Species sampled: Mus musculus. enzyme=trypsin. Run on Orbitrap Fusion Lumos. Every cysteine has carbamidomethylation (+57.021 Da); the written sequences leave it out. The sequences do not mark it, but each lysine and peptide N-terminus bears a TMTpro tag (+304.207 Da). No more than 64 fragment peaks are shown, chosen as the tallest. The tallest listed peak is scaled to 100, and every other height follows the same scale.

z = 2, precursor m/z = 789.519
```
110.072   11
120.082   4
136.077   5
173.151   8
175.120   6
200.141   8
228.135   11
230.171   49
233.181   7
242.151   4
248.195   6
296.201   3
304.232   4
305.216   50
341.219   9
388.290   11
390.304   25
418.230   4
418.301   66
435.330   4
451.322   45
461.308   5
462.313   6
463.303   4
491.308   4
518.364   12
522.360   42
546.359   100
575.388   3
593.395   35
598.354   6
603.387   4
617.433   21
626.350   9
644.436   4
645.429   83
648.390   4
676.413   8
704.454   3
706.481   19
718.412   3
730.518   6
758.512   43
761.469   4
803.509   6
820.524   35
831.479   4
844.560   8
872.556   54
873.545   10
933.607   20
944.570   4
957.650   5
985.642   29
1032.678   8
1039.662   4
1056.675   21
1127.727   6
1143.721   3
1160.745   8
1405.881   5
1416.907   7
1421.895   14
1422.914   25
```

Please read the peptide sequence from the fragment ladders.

Given a precursor m/z of 789.519 and a charge of 2+, the neutral mass equals 1577.023 Da.

y ladder, starting at 19.018 for water plus a proton, read from the C-terminus:
y1 451.322: +432.304 = K(+304.21)
y2 522.360: +71.038 = A
y3 593.395: +71.035 = A
y4 706.481: +113.086 = L/I
y5 820.524: +114.043 = N
y6 933.607: +113.083 = L/I
y7 1032.678: +99.071 = V
y8 1160.745: +128.067 = Q
End of the y ladder to MH+: 417.29 = L/I with the terminal +304.21

b ladder, starting at 1.007 for a proton, read from the N-terminus:
b1 418.301: +417.294 = L/I with the terminal +304.21
b2 546.359: +128.058 = Q
b3 645.429: +99.070 = V
b4 758.512: +113.083 = L/I
b5 872.556: +114.044 = N
b6 985.642: +113.086 = L/I
b7 1056.675: +71.033 = A
From the last b ion to the whole peptide (MH+, less water): 503.35 = perhaps A + K(+304.21) (order unknown)

This spectrum was matched to LQVINLAAK, which has a computed mass of 1577.016 Da. The masses do not tell L from I, so that choice is not read from the ladders.

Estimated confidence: 0.99
Assignments: 451.322 [y_1] | 522.360 [y_2] | 593.395 [y_3] | 706.481 [y_4] | 820.524 [y_5] | 933.607 [y_6] | 1032.678 [y_7] | 1160.745 [y_8] | 418.301 [b_1] | 546.359 [b_2] | 645.429 [b_3] | 758.512 [b_4] | 872.556 [b_5] | 985.642 [b_6] | 1056.675 [b_7] | 575.388 [y_3-H2O] | 390.304 [a_1] | 518.364 [a_2] | 617.433 [a_3] | 730.518 [a_4] | 844.560 [a_5] | 957.650 [a_6] | 200.141 [internal QV-CO] | 228.135 [internal QV] | 341.219 [internal QVI] | 305.216 [cleaved tag]